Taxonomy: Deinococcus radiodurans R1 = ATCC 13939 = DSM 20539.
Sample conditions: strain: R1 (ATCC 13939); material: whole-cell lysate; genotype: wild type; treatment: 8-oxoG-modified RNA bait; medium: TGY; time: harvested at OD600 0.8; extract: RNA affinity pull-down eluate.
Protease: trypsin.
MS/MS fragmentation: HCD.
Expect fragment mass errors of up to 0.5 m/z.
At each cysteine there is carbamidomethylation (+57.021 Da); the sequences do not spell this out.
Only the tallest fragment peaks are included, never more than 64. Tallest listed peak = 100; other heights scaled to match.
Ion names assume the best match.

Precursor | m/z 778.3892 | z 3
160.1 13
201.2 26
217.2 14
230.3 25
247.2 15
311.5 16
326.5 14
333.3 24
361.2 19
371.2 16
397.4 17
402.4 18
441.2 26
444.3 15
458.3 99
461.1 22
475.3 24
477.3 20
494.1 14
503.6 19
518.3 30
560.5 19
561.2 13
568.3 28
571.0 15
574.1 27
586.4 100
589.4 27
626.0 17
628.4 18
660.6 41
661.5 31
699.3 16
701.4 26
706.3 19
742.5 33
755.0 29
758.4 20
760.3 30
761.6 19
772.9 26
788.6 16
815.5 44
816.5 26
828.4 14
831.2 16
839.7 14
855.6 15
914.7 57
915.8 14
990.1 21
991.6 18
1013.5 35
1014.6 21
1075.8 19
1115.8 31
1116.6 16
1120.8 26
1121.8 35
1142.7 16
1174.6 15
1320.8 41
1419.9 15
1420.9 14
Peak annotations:
ion	m/z
y5	586.4
y4	458.3
y8	914.7
y7	815.5
b12++	660.6
b12	1320.8
y9	1013.5
b14++	760.3
y20+++	755.0
prec-H2O+++	772.9
y6	701.4
y7 13C	816.5
y4-NH3	441.2
b10	1120.8
y9 13C	1014.6
y3	361.2
b9	991.6
y10	1142.7
b13	1419.9
b13 13C	1420.9
y8 13C	915.8
b10++	561.2
Proposed peptide: APLGTHVEWEAEVVNDKPGER
Match confidence: 98%
Formula: C102H157N29O34
Intensity explained: 47%
Backbone bonds with an ion: 11 of 20
From protein: Coenzyme Q-binding protein COQ10 START domain-containing protein (DR_2377, Q9RRV8)
Position in protein: 122-142
Observed mass: 2332.146 Da